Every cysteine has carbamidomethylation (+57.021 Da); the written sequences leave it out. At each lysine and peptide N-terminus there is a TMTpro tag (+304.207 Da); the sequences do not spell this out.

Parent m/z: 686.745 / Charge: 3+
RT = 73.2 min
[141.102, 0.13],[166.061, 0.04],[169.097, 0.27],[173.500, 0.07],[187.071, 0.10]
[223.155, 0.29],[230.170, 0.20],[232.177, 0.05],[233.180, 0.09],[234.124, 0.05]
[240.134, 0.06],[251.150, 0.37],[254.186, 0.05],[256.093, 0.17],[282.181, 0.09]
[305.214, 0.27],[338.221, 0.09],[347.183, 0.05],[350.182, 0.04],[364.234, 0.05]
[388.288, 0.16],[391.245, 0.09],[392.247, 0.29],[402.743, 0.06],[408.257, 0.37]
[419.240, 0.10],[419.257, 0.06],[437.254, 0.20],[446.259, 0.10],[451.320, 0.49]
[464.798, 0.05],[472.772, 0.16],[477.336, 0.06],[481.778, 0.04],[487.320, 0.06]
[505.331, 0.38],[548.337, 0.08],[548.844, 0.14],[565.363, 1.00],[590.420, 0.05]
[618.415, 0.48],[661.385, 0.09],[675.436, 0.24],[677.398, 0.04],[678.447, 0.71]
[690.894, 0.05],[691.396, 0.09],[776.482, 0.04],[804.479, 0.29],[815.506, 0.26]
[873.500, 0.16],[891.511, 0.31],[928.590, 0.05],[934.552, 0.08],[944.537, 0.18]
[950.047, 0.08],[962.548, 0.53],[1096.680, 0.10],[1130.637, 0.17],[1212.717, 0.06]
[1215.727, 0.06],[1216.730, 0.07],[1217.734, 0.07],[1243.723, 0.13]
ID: SLLGESAPALHLNK - 99%
Mods: only the fixed ones
Calculated mass: 2057.2130 Da
Backbone bonds with an ion: 12 of 13
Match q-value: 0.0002
Ions assigned: y2 at 565.363; y3 at 678.447; b7 at 962.548; y1 at 451.320; b3 at 618.415; b2 at 505.331; int(LH) at 251.150; y4(2+) at 408.257; b6 at 891.511; b1 at 392.247; b5 at 804.479; int(LH-28) at 223.155; cleaved tag at 305.214; int(AP) at 169.097; y4 at 815.506; b4 at 675.436; b7-18 at 944.537; b9 at 1130.637; b6-18 at 873.500; y7(2+) at 548.844; b10 at 1243.723; int(AP-28) at 141.102; int(PALH) at 419.240; y7 at 1096.680; int(GE) at 187.071; int(PAL) at 282.181; y2-17 at 548.337; a7 at 934.552; a10 13C2 at 1217.734; a10 13C at 1216.730; a2 at 477.336; int(APA) at 240.134; a10 at 1215.727; b2-18 at 487.320; b11(2+) at 690.894; y5(2+) at 464.798; a3 at 590.420; int(LHL) at 364.234; y5 at 928.590; a5 at 776.482

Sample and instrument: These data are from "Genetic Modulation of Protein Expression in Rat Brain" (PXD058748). Origin (species): Rattus norvegicus. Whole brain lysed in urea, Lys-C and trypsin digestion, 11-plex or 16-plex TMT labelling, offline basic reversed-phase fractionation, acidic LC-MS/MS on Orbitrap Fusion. Conditions of this sample: material: whole brain. Digestion enzyme: trypsin. Tandem mass spectra were obtained on Orbitrap Fusion by means of HCD fragmentation.